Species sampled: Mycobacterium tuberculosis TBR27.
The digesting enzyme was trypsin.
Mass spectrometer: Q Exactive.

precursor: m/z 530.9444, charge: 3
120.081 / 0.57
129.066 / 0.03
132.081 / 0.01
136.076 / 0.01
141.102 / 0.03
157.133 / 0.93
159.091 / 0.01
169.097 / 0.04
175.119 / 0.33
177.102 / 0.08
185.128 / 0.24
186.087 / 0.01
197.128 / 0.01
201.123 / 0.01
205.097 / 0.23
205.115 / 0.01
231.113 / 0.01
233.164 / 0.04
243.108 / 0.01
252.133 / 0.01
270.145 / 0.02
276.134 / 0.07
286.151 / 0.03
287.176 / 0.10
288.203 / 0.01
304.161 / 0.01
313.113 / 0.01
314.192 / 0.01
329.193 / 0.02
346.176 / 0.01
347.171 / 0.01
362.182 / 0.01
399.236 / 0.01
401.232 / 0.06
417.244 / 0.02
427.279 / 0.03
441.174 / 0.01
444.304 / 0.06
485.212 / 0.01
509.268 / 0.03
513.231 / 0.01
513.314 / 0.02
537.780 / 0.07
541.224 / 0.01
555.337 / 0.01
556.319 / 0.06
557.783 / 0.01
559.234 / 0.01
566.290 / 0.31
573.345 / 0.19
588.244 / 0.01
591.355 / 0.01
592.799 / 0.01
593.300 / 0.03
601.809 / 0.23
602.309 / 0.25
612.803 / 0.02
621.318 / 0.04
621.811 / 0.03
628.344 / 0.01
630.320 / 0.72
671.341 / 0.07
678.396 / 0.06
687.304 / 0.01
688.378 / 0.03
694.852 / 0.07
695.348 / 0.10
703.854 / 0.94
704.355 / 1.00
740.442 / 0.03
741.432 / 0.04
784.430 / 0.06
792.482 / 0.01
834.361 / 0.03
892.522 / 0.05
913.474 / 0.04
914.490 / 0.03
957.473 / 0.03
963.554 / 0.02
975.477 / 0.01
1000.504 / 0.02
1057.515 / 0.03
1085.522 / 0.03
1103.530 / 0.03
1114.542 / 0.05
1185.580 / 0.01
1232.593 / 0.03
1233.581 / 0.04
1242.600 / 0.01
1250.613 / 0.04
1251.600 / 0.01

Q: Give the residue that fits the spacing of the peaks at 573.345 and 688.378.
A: The two peaks differ by 115.033; this matches aspartate (D), residue mass 115.027.

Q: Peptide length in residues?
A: Length: 15 residues.

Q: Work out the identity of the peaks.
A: y1 175.12 | y3 444.30 | y4 573.35 | y4++ 287.18 | y5 688.38 | y6++ 401.23 | y8++ 509.27 | y9++ 537.78 | y10++ 566.29 | y11++ 601.81 | y12++ 630.32 | y13++ 703.85 | b2 185.13 | y3-NH3 427.28 | y4-H2O 555.34 | y4-NH3 556.32 | y5-NH3 671.34 | y6-NH3 784.43 | y7-NH3 913.47 | y10-NH3 1114.54 | y10-NH3++ 557.78 | y11-NH3 1185.58 | y11-H2O++ 592.80 | y11-NH3++ 593.30 | y12-H2O++ 621.32 | y12-NH3++ 621.81 | y13-H2O++ 694.85 | y13-NH3++ 695.35 | b13-H2O 1242.60 | a2 157.13 | internal GA 129.07 | internal FG-CO 177.10 | internal GAG 186.09 | internal FG 205.10 | internal GAGG 243.11 | internal FGA 276.13 | internal ELR 399.24 | imm F 120.08 | y11++ isotope 602.31 | y13++ isotope 704.36 | y7-NH3 isotope 914.49

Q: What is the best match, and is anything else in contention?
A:
1. AIFGAGGSELDELRR | almost certain, 99%

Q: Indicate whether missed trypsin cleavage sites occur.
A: 1, after R14.

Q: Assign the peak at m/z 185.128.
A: At m/z 185.128 the ion is b2, which denotes the first 2 residues (AI), charge 1+.

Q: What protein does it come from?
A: Putative cytochrome P450 138 (cyp138, P9WPM3), residues 161 to 175.

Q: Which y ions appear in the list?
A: y1, y3, y4, y5, y6, y8, y9, y10, y11, y12 and y13.